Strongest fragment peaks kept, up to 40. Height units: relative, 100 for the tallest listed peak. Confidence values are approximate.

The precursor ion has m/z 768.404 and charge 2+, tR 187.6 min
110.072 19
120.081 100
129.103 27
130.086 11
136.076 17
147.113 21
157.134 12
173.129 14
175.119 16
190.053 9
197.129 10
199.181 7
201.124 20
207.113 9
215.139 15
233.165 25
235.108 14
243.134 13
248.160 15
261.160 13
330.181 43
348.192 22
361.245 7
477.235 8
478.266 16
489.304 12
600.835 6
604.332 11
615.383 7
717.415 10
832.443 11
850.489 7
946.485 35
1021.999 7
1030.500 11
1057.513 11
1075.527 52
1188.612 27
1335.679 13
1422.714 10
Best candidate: ISFLENN[Deamidated]LDQLTK, probability 0.95
Elemental formula: C68H110N16O24 | Theoretical neutral mass: 1534.7879 Da | Intensity explained: 81% | Bond coverage: 12 of 12 | Species: Drosophila melanogaster | Measured neutral mass: 1534.793 Da
Explained peaks: 120.081 F immonium, 1075.527 y9, 330.181 b3-H2O, 946.485 y8, 129.103 y1-H2O, 1188.612 y10, 233.165 internal-FL-CO, 348.192 b3, 147.113 y1, 201.124 b2, 248.160 y2, 215.139 internal-LT, 235.108 internal-SF, 173.129 a2, 243.134 internal-LE, 261.160 internal-FL, 1335.679 y11, 489.304 y4, 130.086 y1-NH3, 604.332 y5, 832.443 y7, 1057.513 y9-H2O, 197.129 internal-LT-H2O, 1422.714 y12, 717.415 y6, 207.113 internal-SF-CO, 477.235 internal-SFLE, 361.245 y3

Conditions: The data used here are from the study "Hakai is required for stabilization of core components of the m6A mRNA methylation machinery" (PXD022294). In terms of species, the sample is from Drosophila melanogaster. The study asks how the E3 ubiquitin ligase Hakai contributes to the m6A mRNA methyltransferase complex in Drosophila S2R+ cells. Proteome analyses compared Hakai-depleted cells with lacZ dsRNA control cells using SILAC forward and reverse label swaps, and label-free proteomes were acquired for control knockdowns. Proteins were cut into peptides with trypsin. Precursors were fragmented using HCD; instrument: Q Exactive Plus.